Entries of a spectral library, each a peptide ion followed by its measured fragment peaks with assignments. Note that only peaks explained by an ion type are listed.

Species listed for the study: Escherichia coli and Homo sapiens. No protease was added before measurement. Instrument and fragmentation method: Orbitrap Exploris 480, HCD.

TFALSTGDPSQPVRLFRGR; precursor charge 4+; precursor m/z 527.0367
120.081 [33.1] (immonium F), 131.082 [7.9] (internal-TG-28), 157.134 [34.8] (internal-AL-28), 159.076 [8.1] (internal-TG), 161.092 [8.3] (internal-ST-28), 173.129 [7.1] (internal-LS-28)
185.129 [14.9] (internal-AL), 189.087 [12.4] (internal-ST), 197.128 [6.2] (internal-PV), 201.123 [6.3] (internal-LS), 221.129 [100.0] (a2), 249.124 [37.8] (b2)
320.161 [20.9] (b3), 438.258 [37.2] (y11^3), 500.813 [5.1] (y8^2), 529.290 [12.7] (y14^3), 558.301 [19.3] (y15^3), 595.996 [7.0] (y16^3)
596.335 [10.4] (y16^3+i), 608.355 [6.9] (y10^2), 619.677 [5.4] (y17^3), 647.885 [6.9] (y11-18^2), 648.374 [18.4] (y11-17^2), 656.884 [88.3] (y11^2)
714.399 [5.6] (y12^2), 734.398 [5.2] (y13-17^2), 742.909 [26.3] (y13^2), 793.433 [17.1] (y14^2), 828.439 [10.6] (y15-17^2), 836.948 [45.0] (y15^2)
Probability: 99%

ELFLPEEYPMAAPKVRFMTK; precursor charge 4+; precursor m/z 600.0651
120.081 [82.6] (immonium F), 129.102 [39.1] (y1-18), 136.076 [100.0] (immonium Y), 199.108 [25.2] (internal-PE-28), 201.106 [16.0] (internal-PM-28), 215.139 [54.0] (a2)
225.123 [8.6] (b2-18), 227.103 [37.0] (internal-PE), 229.099 [12.2] (internal-PM), 233.165 [19.3] (internal-LF-28), 243.134 [33.2] (b2), 261.159 [6.2] (internal-LF)
300.138 [15.3] (internal-PMA), 356.145 [43.9] (internal-PEE), 371.176 [13.2] (internal-PMAA), 372.192 [21.5] (b3-18), 390.204 [21.8] (b3), 459.590 [19.3] (y12^3)
503.285 [7.8] (b4), 503.797 [25.7] (y8^2), 519.208 [16.3] (internal-PEEY), 539.315 [7.5] (y9^2), 574.836 [19.0] (y10^2), 632.323 [43.9] (y16^3)
640.355 [22.6] (y11^2), 682.371 [7.1] (y5), 688.881 [94.7] (y12^2), 770.411 [21.1] (y13^2), 781.432 [7.7] (y6), 834.934 [23.6] (y14^2)
835.434 [27.9] (y14^2+i), 858.427 [8.5] (b7), 890.453 [6.4] (y15-18^2), 899.452 [24.2] (y15^2), 947.982 [13.5] (y16^2), 1006.585 [57.6] (y8)
1077.626 [15.1] (y9), 1148.661 [14.9] (y10), 1376.766 [9.5] (y12)
Probability: 99%

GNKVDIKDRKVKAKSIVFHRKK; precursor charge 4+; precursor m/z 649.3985
110.071 [7.7] (immonium H), 129.102 [100.0] (y1-18), 155.045 [6.6] (b2-17), 172.072 [8.2] (b2), 282.157 [7.2] (b3-18), 283.139 [16.9] (b3-17)
399.236 [17.8] (b4), 407.755 [7.6] (y6^2), 431.308 [7.1] (y3), 514.261 [9.6] (b5), 568.368 [24.2] (y4), 575.708 [9.9] (y14^3)
594.369 [10.5] (b16^3), 606.632 [16.9] (y20^4), 606.883 [19.4] (y20^4+i), 627.389 [20.4] (b17^3), 635.141 [6.8] (y21^4), 645.146 [57.1] (p-17^4)
645.393 [71.3] (p-17^4+i), 676.401 [13.3] (b18^3), 694.447 [20.5] (y17^3), 715.437 [48.2] (y5), 732.789 [49.4] (y18^3), 765.811 [65.2] (y19^3)
790.994 [14.9] (b14^2), 808.517 [17.0] (y20^3), 814.507 [35.0] (y6), 927.590 [7.2] (y7), 1014.616 [18.4] (y8)
Probability: 99%